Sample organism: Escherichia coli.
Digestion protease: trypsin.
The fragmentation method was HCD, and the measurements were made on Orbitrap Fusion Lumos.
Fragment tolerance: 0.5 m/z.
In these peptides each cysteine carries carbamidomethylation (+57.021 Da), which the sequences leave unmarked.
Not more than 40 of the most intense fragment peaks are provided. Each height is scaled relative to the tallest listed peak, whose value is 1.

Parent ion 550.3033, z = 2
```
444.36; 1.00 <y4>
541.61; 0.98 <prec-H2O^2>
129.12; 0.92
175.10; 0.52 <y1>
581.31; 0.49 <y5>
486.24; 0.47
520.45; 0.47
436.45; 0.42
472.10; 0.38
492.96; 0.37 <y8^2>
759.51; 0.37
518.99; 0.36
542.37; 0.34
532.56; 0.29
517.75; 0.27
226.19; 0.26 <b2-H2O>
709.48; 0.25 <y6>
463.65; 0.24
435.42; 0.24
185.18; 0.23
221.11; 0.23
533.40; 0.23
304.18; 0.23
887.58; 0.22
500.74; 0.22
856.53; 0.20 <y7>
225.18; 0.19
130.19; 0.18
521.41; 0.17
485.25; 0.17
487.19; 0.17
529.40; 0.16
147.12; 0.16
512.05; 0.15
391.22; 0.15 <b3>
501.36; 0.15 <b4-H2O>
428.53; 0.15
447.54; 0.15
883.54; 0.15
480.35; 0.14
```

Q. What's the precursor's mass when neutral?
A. (m/z − 1.00728) × 2 = 1098.592 Da.

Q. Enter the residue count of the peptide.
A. 9 residues in total.

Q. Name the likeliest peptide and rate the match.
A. DKFKHPATR
Est. probability: 99%
Other possibilities: none close

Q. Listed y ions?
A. y1, y4, y5, y6, y7 and y8.

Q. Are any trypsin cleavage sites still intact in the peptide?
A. The peptide has 2, after K2 and K4.

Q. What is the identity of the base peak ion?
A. For m/z 444.36, the assignment is y4: the last 4 residues (PATR), charge 1+.